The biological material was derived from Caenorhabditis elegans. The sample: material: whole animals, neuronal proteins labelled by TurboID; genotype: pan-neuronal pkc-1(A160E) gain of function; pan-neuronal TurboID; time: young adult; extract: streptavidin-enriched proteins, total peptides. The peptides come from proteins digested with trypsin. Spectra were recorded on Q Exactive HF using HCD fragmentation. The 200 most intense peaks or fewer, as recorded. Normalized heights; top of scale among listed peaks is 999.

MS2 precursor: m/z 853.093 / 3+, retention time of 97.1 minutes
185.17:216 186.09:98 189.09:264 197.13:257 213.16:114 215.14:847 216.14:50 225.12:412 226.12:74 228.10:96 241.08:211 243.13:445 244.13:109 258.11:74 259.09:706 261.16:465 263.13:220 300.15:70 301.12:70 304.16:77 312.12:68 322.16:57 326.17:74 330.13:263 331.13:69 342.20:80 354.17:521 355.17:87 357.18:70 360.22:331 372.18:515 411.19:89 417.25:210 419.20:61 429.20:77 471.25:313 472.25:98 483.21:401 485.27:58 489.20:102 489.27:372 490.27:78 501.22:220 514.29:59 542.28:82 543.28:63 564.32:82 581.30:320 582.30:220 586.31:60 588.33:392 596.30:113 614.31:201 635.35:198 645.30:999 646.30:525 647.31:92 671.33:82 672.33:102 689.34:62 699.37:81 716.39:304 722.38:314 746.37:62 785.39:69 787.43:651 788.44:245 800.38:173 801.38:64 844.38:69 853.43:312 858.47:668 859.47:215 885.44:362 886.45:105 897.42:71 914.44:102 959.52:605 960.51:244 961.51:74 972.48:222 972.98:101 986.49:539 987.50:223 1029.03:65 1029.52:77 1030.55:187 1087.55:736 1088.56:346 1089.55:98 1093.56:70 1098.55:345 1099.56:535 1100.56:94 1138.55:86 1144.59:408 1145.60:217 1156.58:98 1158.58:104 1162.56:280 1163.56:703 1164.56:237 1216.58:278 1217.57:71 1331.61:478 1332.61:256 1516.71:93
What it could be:
* ELEELGEKLDEQGGATAAQVEVNK: very strong
Formula: C107H177N29O43
Monoisotopic mass: 2556.2555 Da
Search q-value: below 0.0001
Order not shown by the fragments: E1-L2, K8-L9, E11-Q12, N23-K24
Peak identities: internal QG at 186.09; a(2) at 215.14; a(2) iso1 at 216.14; b(2)-18 at 225.12; internal EE-18 at 241.08; b(2) at 243.13; y(2)-17 at 244.13; internal EQ at 258.11; internal EE at 259.09; y(2) at 261.16; internal ELG at 300.15; b(3)-18 at 354.17; b(3)-18 iso1 at 355.17; internal QVE at 357.18; y(3) at 360.22; b(3) at 372.18; internal EELG at 429.20; y(4)-18 at 471.25; y(4)-18 iso1 at 472.25; b(4)-18 at 483.21; y(4) at 489.27; y(4) iso1 at 490.27; b(4) at 501.22; a(5) at 586.31; y(5) at 588.33; b(5)-18 at 596.30; b(5) at 614.31; b(6) at 671.33; y(6)-17 at 699.37; y(6) at 716.39; y(7) at 787.43; y(7) iso1 at 788.44; b(7) at 800.38; b(7) iso1 at 801.38; y(8) at 858.47; y(9) at 959.52; y(9) iso1 at 960.51; y(9) iso2 at 961.51; y(19)^2 at 972.48; y(19)^2 iso1 at 972.98; y(20)^2 at 1029.03; y(20)^2 iso1 at 1029.52; y(10) at 1030.55; y(21)^2 at 1093.56; b(10)-18 at 1138.55; y(12) at 1144.59; y(12) iso1 at 1145.60; b(10) at 1156.58; y(15) at 1516.71
Likely interfering peptide: VIEEAPSSFVPPEM(ox)R, 2+, precursor 852.42. Ions: b(2) at 213.16; y(2) at 322.16; b(3) at 342.20; b(5) at 542.28; y(5) at 645.30; y(10) at 1162.56